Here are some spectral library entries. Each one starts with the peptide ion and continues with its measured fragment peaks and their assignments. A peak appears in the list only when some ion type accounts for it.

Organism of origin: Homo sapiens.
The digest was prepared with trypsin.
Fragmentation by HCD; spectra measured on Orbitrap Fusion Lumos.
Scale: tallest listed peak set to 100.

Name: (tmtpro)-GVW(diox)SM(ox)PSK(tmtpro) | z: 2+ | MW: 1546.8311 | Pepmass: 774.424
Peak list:
305.214 / 4.7 cleaved tag,
362.236 / 5.0 b1,
433.310 / 3.2 a2,
451.320 / 7.7 y1,
461.304 / 6.2 b2,
635.405 / 27.3 y3,
651.379 / 3.6 a3,
679.374 / 5.7 b3,
718.442 / 5.5 y4-CH4SO,
738.411 / 4.1 a4,
742.424 / 100.0 prec-CH4SO^2,
766.406 / 9.2 b4,
805.474 / 3.6 y5-CH4SO,
849.443 / 10.3 b5-CH4SO,
913.441 / 7.4 b5,
1023.543 / 3.9 y6-CH4SO
END
Confidence: 90%

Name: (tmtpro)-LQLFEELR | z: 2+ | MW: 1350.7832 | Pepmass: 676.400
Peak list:
120.081 / 21.4 F immonium,
158.093 / 11.7 y1-NH3,
175.119 / 61.9 y1,
271.176 / 15.5 y2-NH3,
288.203 / 100.0 y2,
305.215 / 16.2 cleaved tag,
390.304 / 12.5 a1,
417.246 / 25.7 y3,
418.299 / 37.1 b1,
546.358 / 37.6 b2,
659.442 / 48.9 b3,
693.357 / 10.0 y5,
806.441 / 14.0 y6,
806.510 / 22.3 b4,
934.499 / 28.8 y7,
935.553 / 38.0 b5,
1036.599 / 10.2 a6,
1064.594 / 54.3 b6
END
Confidence: 99%

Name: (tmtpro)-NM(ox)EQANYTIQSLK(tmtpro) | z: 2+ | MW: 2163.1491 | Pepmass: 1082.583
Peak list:
305.214 / 11.1 cleaved tag,
391.264 / 7.5 a1,
419.258 / 23.0 b1,
451.320 / 33.4 y1,
564.405 / 13.2 y2,
631.337 / 12.2 b3-CH4SO,
651.437 / 13.2 y3,
695.334 / 6.9 b3,
779.494 / 29.3 y4,
823.395 / 9.4 b4,
830.432 / 12.1 b5-CH4SO,
892.578 / 7.7 y5,
894.431 / 12.1 b5,
993.627 / 19.0 y6,
1008.476 / 10.9 b6,
1050.582 / 100.0 prec-CH4SO^2,
1074.066 / 8.1 prec-NH3^2,
1107.541 / 10.2 b7-CH4SO,
1156.689 / 14.2 y7,
1171.536 / 8.4 b7,
1208.589 / 7.4 b8-CH4SO,
1270.733 / 12.5 y8,
1272.576 / 7.3 b8,
1321.672 / 6.9 b9-CH4SO,
1341.769 / 7.5 y9,
1385.664 / 10.5 b9,
1449.727 / 12.7 b10-CH4SO
END
Confidence: 99%

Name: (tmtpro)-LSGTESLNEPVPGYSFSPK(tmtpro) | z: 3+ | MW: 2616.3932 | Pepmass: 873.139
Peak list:
418.299 / 18.9 b1,
451.320 / 43.4 y1,
548.373 / 100.0 y2,
593.825 / 23.1 y8^2,
635.405 / 41.3 y3,
792.441 / 17.3 b5,
869.505 / 19.2 y5,
879.474 / 23.7 b6,
992.558 / 15.5 b7,
1106.600 / 19.5 b8,
1186.642 / 38.1 y8,
1235.644 / 40.8 b9,
1431.765 / 20.1 b11
END
Confidence: 99%